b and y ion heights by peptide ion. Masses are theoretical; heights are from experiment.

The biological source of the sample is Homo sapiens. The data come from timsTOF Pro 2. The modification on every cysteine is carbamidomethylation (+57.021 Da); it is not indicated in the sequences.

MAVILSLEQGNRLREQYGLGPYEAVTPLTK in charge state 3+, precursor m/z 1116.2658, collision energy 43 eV
415.24 = 80 b4
458.30 = 71 y4
1118.61 = 100 y10
1345.74 = 80 y13
1394.73 = 22 b25(2+)
1445.25 = 71 b26(2+)

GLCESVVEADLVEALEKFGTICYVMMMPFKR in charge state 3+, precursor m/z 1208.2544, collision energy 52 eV
331.14 = 86 b3
547.22 = 40 b5
547.34 = 17 y4
646.29 = 67 b6
681.81 = 51 y10(2+)
745.35 = 33 b7
809.42 = 54 y6
945.43 = 65 b9
954.97 = 17 y15(2+)
1176.07 = 100 y19(2+)
1211.09 = 84 b22(2+)
1225.61 = 62 y20(2+)
1282.15 = 16 y21(2+)
1339.66 = 21 y22(2+)
1375.18 = 48 y23(2+)
1439.70 = 36 y24(2+)
1472.69 = 46 b14
1489.24 = 71 y25(2+)
1538.77 = 70 y26(2+)
1582.29 = 43 y27(2+)
1646.81 = 17 y28(2+)

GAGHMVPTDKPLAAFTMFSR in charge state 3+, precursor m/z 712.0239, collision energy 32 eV
277.13 = 46 b6(2+)
323.15 = 68 b4
454.19 = 89 b5
497.74 = 33 b10(2+)
546.27 = 32 b11(2+)
553.26 = 60 b6
570.80 = 100 y10(2+)
602.81 = 44 b12(2+)
634.84 = 41 y11(2+)
641.31 = 42 y5
650.31 = 25 b7
673.85 = 49 b14(2+)
692.36 = 24 y12(2+)
747.38 = 28 b15(2+)
751.36 = 44 b8
788.38 = 38 y6
791.41 = 17 y14(2+)
797.91 = 16 b16(2+)
840.94 = 20 y15(2+)
859.41 = 23 y7
863.43 = 33 b17(2+)
866.38 = 8 b9
906.46 = 19 y16(2+)
930.45 = 8 y8
994.48 = 8 b10
1043.53 = 39 y9
1140.59 = 47 y10

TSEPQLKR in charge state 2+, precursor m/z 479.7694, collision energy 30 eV
303.21 = 100 y2
416.30 = 43 y3
544.36 = 19 y4
641.41 = 99 y5
770.45 = 10 y6
857.48 = 45 y7

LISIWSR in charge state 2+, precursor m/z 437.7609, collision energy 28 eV
227.18 = 26 b2
448.23 = 63 y3
561.31 = 18 y4
613.37 = 16 b5
648.35 = 100 y5
761.43 = 18 y6

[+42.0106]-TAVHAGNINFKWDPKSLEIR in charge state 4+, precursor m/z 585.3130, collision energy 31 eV
288.20 = 23 y2
314.17 = 5 b3
373.23 = 20 y6(2+)
417.25 = 24 y3
421.76 = 51 y7(2+)
451.23 = 20 b4
522.27 = 31 b5
530.33 = 34 y4
579.29 = 11 b6
617.36 = 100 y5
636.36 = 25 y10(2+)
693.33 = 24 b7
745.46 = 30 y6
748.87 = 9 b13(2+)
806.42 = 37 b8
842.51 = 19 y7
920.46 = 10 b9
944.51 = 4 y16(2+)
1067.53 = 15 b10
1271.71 = 20 y10

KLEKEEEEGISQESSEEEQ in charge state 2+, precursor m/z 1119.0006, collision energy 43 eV
371.23 = 100 b3
708.27 = 42 y6
886.45 = 38 b7
1052.40 = 79 y9
1072.52 = 21 b9
1185.60 = 54 b10
1222.51 = 83 y11